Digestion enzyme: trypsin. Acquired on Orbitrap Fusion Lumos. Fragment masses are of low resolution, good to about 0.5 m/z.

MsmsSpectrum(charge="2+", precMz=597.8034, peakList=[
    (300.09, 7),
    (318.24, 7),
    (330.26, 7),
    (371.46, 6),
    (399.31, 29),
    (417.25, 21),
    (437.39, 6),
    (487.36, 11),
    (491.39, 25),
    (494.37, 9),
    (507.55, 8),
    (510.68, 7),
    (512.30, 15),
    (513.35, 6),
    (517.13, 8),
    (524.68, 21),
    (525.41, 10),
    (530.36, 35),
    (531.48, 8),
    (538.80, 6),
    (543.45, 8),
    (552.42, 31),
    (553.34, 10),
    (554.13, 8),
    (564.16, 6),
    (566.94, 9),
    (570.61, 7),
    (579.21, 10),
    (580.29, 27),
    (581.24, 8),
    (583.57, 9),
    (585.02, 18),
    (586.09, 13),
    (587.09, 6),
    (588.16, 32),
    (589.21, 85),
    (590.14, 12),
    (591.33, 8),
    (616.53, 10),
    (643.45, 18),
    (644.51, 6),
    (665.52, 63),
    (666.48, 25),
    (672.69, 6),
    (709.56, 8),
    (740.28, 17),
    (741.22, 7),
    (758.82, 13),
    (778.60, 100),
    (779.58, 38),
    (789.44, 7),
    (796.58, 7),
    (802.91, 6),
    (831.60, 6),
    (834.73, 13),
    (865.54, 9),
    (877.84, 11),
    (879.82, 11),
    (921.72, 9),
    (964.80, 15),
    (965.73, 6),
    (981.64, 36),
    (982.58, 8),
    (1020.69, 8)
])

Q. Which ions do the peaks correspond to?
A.
437.39 → y(3)+
552.42 → y(4)+
665.52 → y(5)+
778.60 → y(6)+
964.80 → y(8)+
318.24 → b(3)+
417.25 → b(4)+
530.36 → b(5)+
643.45 → b(6)+
1020.69 → b(9)+
300.09 → b(3)-H2O+
399.31 → b(4)-H2O+
512.30 → b(5)-H2O+
589.21 → p-H2O++
513.35 → b(5)-H2O+ M+1
531.48 → b(5)+ M+1
553.34 → y(4)+ M+1
644.51 → b(6)+ M+1
666.48 → y(5)+ M+1
779.58 → y(6)+ M+1
965.73 → y(8)+ M+1

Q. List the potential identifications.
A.
* DDSVIIDYVR, probability 99%

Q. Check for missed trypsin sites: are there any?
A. Missed sites: 0.

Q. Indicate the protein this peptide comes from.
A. Glycosyltransferase (SELMODRAFT_160724, D8T3R1), residues 181 to 190; number of other genes with the same peptide: 1.

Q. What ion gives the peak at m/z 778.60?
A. The m/z 778.60 peak is y(6)+, meaning the last 6 residues (IIDYVR), charge 1+.

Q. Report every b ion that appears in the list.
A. b3, b4, b5, b6 and b9.